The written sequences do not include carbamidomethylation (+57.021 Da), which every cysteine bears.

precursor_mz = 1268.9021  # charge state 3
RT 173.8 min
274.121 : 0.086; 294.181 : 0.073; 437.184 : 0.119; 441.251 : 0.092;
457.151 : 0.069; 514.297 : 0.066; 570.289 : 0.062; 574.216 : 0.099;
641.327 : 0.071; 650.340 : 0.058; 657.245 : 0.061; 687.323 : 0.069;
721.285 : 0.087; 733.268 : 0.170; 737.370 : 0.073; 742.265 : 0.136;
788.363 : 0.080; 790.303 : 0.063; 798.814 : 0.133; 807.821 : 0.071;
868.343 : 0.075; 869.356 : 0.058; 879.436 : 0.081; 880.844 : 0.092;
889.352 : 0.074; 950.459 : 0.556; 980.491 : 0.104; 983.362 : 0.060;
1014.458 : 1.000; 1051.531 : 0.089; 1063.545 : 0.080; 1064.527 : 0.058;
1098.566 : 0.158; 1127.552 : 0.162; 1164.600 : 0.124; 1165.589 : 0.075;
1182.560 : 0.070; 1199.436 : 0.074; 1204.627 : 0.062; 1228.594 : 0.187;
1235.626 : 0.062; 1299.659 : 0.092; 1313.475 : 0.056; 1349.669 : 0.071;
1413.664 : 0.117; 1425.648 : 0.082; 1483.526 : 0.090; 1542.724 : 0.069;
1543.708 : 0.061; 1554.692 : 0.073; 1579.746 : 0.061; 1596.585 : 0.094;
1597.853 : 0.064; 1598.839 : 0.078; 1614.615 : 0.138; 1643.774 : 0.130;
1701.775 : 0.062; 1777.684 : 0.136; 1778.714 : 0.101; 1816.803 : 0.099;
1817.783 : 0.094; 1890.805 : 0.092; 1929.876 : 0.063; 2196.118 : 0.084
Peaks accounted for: 294.181: y2 | 441.251: y3 | 457.151: b4 | 570.289: y4 | 574.216: internal PEM[+15.9949]AE | 641.327: y5 | 657.245: b12^2 | 721.285: internal PEM[+15.9949]AEF | 742.265: b14-H2O^2 | 788.363: y6 | 798.814: b15-H2O^2 | 807.821: b15^2 | 868.343: b8 | 880.844: b16-NH3^2 | 889.352: b16^2 | 950.459: y8-CH4SO | 983.362: b9 | 1014.458: y8 | 1063.545: y9-CH4SO | 1127.552: y9 | 1164.600: y10-CH4SO | 1199.436: b11 | 1228.594: y10 | 1235.626: y11-CH4SO | 1313.475: b12 | 1349.669: y12-CH4SO | 1413.664: y12 | 1483.526: b14-H2O | 1542.724: y13 | 1614.615: b15 | 1643.774: y14 | 1777.684: b16 | 1890.805: b17
What it could be:
#1 DM[+15.9949]GHPGEQDSENSTIYITGLTENATLPEM[+15.9949]AEFFK	near certain, 99%
Calculated monoisotopic mass: 3803.6819 Da | Bond coverage: 19 of 33 | Order not shown by the fragments: D1-H4, P5-Q8, S10-E11, S13-I15, T18-L20, N23-A24, P27-E28, F33-K34

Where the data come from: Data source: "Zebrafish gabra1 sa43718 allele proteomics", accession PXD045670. The origin of the sample is Danio rerio. The sample: material: whole brain homogenate. Enzyme used for proteolysis: trypsin. MS used: Q Exactive.